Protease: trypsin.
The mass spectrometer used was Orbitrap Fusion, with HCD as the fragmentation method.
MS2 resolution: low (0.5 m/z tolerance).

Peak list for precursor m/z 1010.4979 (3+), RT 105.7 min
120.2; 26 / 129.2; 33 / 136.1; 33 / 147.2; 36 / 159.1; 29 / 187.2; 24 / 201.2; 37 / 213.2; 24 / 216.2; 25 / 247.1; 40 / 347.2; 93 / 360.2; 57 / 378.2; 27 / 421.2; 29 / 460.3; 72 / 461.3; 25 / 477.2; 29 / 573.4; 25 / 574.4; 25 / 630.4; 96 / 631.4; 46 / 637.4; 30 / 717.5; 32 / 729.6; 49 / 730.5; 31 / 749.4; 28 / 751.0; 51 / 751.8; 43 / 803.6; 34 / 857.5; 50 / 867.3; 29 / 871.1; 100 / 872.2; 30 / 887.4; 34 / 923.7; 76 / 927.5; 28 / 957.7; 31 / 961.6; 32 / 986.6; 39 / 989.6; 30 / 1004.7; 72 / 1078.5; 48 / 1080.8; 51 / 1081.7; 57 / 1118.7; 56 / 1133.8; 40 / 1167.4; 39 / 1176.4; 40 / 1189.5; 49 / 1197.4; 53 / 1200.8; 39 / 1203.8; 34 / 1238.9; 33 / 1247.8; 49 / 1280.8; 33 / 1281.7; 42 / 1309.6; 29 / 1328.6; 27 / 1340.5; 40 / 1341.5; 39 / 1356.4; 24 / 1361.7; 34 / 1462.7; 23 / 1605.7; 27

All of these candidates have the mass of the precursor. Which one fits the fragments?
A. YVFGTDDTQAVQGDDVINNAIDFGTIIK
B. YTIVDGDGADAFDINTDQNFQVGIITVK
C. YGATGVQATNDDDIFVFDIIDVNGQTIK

The answer is B, YTIVDGDGADAFDINTDQNFQVGIITVK.

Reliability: 0.99
Fragment assignments:
ion	m/z
y1	147.2
y3	347.2
y4	460.3
y5	573.4
y6	630.4
y7	729.6
y8	857.5
y10	1118.7
y12	1361.7
y13	1462.7
y21^2	1133.8
b3	378.2
b4	477.2
b11	1078.5
b13	1340.5
b22^2	1200.8
y1-H2O	129.2
b2-H2O	247.1
b3-H2O	360.2
imm. F	120.2
imm. Y	136.1
y4 iso1	461.3
y6 iso1	631.4
y7 iso1	730.5
b13 iso1	1341.5